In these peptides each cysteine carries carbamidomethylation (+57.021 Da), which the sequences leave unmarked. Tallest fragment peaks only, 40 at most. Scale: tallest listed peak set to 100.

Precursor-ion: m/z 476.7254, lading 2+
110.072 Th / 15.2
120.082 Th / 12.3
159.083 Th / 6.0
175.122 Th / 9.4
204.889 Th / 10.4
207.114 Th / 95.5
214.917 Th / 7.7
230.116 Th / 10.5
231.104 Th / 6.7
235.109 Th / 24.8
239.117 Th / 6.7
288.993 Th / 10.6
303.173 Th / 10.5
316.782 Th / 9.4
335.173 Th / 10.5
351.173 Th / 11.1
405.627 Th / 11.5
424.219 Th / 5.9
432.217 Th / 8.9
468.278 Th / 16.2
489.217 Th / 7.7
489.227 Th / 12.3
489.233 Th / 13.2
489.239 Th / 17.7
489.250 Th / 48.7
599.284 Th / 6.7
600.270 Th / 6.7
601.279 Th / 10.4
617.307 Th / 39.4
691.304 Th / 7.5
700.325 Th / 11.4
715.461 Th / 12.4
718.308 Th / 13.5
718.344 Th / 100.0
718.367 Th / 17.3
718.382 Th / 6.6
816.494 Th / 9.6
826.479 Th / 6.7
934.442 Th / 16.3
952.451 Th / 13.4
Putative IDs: {"SFTQGEGAR": 0.99}
Modifications: none; Molecular formula: C39H61N13O15; Error: -5.0 ppm; Cleavages seen: 6 of 8; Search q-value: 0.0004; Observed mass: 951.436 Da; Residues the ladder does not order: S1-F2, G7-A8
Fragment annotation:
110.072 Th / 15.2 "none"
120.082 Th / 12.3 "Imm-F"
159.083 Th / 6.0 "none"
175.122 Th / 9.4 "y1"
204.889 Th / 10.4 "none"
207.114 Th / 95.5 "a2"
214.917 Th / 7.7 "none"
230.116 Th / 10.5 "none"
231.104 Th / 6.7 "none"
235.109 Th / 24.8 "b2"
239.117 Th / 6.7 "none"
288.993 Th / 10.6 "none"
303.173 Th / 10.5 "y3"
316.782 Th / 9.4 "none"
335.173 Th / 10.5 "none"
351.173 Th / 11.1 "none"
405.627 Th / 11.5 "none"
424.219 Th / 5.9 "none"
432.217 Th / 8.9 "y4"
468.278 Th / 16.2 "none"
489.217 Th / 7.7 "none"
489.227 Th / 12.3 "none"
489.233 Th / 13.2 "none"
489.239 Th / 17.7 "y5"
489.250 Th / 48.7 "none"
599.284 Th / 6.7 "y6-H2O"
600.270 Th / 6.7 "y6-NH3"
601.279 Th / 10.4 "none"
617.307 Th / 39.4 "y6"
691.304 Th / 7.5 "none"
700.325 Th / 11.4 "y7-H2O"
715.461 Th / 12.4 "none"
718.308 Th / 13.5 "none"
718.344 Th / 100.0 "y7"
718.367 Th / 17.3 "none"
718.382 Th / 6.6 "none"
816.494 Th / 9.6 "none"
826.479 Th / 6.7 "none"
934.442 Th / 16.3 "none"
952.451 Th / 13.4 "none"

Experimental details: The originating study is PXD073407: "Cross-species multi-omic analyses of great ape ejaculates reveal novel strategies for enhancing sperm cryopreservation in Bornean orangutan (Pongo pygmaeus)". Species listed for the study: Pan troglodytes and Pongo pygmaeus. Experimental condition: material: seminal plasma. Proteolysis: trypsin. Acquisition instrument: Orbitrap Fusion.